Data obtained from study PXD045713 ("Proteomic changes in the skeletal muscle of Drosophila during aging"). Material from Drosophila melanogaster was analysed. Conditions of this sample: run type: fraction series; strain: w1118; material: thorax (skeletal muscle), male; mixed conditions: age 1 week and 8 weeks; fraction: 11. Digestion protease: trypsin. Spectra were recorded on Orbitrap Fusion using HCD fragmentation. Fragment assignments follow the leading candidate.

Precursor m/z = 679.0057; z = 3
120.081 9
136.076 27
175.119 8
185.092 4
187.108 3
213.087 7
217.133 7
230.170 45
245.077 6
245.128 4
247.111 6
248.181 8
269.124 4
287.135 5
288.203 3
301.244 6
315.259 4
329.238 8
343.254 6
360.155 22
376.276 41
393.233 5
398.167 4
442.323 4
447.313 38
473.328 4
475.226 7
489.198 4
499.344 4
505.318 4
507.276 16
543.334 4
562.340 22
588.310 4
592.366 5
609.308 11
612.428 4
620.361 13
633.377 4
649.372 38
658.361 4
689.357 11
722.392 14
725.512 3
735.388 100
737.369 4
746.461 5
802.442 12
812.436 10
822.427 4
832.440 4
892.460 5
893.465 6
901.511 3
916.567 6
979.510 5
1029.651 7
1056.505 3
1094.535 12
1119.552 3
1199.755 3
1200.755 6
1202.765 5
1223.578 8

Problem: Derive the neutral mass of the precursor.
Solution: It comes to 2033.995 Da, via (m/z − 1.00728) × 3.

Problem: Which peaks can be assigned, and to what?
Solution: 376.276 y1+ +K[+229.1629], 447.313 y2+ +A, 562.340 y3+ +D, 649.372 y4+ +S, 812.436 y5+ +Y, 1056.505 y7+ +DE, 393.233 b1+ +[+229.1629]-Y, 507.276 b2+ +N, 620.361 b3+ +L, 735.388 b4+ +D, 832.440 b5+ +P, 979.510 b6+ +F, 1094.535 b7+ +D, 1223.578 b8+ +E, 592.366 a3+, 185.092 int DP-CO, 213.087 int DP, 217.133 int PF-CO, 245.077 int DE, 245.128 int PF, 360.155 int DPF, 489.198 int PFDE, 120.081 immonium F, 136.076 immonium Y, 230.170 cleaved tag

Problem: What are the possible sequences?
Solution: {"[+229.1629]-YNLDPFDEYSDAK[+229.1629]": 0.99}